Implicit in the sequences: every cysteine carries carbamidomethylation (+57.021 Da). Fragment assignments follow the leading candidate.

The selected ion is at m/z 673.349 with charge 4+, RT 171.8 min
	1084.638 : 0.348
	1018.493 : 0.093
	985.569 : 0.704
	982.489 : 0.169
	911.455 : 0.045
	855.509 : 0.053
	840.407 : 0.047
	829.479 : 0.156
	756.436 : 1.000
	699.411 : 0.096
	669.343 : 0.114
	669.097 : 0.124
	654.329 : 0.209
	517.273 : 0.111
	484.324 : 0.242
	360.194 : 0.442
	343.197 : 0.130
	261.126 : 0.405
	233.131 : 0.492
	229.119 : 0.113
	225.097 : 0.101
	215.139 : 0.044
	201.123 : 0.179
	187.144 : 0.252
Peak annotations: 517.273 is y4, 654.329 is y5 +H, 840.407 is y6 +W, 911.455 is y7 +A, 982.489 is y8 +A, 225.097 is b2 +HS, 669.097 is prec-NH3^4, 669.343 is prec-NH3^4 13C
Interpretation: HSLVCVLGNHDLHLLAAWHNVER
Match probability: 90%
Chemical formula: C119H184N38O32S
Calculated mass: 2689.3660 Da
Bonds covered: 6 of 22
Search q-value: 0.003
Source protein: Bis(5'-nucleosyl)-tetraphosphatase, symmetrical (apaH, Q88QT8)
Species: Pseudomonas putida
Measured neutral mass: 2689.367 Da
Residues the ladder does not order: H1-S2, L3-L15, N20-R23
Likely also present: TLQYPTIADCVGNTPLVR (3+), giving 215.139 is b2, 343.197 is b3, 484.324 is y4, 699.411 is y6, 756.436 is y7, 855.509 is y8

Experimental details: Sampled organism(s): Pseudomonas putida KT2440. Digestion was done with trypsin. Mass spectrometer: LTQ Orbitrap XL.